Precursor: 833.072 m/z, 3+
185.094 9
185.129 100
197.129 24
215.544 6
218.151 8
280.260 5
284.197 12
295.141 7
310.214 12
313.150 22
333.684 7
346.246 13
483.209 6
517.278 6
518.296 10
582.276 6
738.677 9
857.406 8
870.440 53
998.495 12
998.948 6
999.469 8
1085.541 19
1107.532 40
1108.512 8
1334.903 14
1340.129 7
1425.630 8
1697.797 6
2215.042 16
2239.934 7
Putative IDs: {"AIVPSGASTGQHEAC[Carbamidomethyl]ELRDGDKAK": "90%"}
Mods: carbamidomethylation on C15
Calculated mass: 2496.2027 Da
Matched intensity: 48%
Cleavages seen: 6 of 23
From protein: Enolase (BJF96_g7533, A0A2J8FR21)
Protein positions: 33-56
Peak identities: 185.09 internal PS | 185.13 b2 | 197.13 internal VP | 218.15 y2 | 284.20 b3 | 310.21 internal IVP | 313.15 internal PSGA | 346.25 y3 | 518.30 y5 | 738.68 y21³⁺ | 857.41 y15²⁺

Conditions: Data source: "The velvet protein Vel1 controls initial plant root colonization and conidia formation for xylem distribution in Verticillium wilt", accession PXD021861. The sample was prepared from Verticillium dahliae JR2. Conditions of this sample: strain: JR2; material: mycelium; medium: potato dextrose medium; time: 72 h growth; extract: GFP-Trap affinity pull-down. Proteins were digested with trypsin. For these measurements the instrument was Q Exactive HF. Where isotope peaks gave a fragment's charge, it was converted to its singly charged m/z.